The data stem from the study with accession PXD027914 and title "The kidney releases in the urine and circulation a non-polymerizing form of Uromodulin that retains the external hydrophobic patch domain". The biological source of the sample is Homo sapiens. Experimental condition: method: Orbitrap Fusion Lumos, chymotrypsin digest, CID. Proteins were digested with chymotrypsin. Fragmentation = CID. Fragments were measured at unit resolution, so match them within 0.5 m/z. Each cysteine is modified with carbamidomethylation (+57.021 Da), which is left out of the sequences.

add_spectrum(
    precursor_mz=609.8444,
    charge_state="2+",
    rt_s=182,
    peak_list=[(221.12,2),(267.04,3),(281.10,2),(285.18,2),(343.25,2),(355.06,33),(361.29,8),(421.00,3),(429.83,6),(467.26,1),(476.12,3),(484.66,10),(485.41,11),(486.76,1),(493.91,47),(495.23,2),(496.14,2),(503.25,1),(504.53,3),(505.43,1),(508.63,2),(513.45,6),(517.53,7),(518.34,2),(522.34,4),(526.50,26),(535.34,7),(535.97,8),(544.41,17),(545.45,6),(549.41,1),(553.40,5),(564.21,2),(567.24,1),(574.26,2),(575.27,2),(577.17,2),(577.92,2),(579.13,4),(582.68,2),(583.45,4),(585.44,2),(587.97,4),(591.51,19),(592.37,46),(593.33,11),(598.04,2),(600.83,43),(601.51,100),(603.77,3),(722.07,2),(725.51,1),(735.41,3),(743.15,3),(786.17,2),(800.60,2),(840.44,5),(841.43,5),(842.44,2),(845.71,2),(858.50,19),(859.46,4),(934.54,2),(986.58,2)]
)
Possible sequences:
1. QRAKTGTDKTL (almost certain)
Chemical formula: C50H91N17O18 | Cleavages seen: 6 of 10 | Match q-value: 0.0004 | Source protein: Coactosin-like protein (COTL1, Q14019)
Assignments: 493.91 (b9++), 600.83 (p-H2O++), 858.50 (b8), 544.41 (b10++), 484.66 (b4 or b9-H2O++), 361.29 (y3), 841.43 (b8-NH3), 840.44 (b8-H2O), 859.46 (b8 13C), 476.12 (y4), 735.41 (y7), 842.44 (b8-NH3 13C), 934.54 (y9), 986.58 (b9)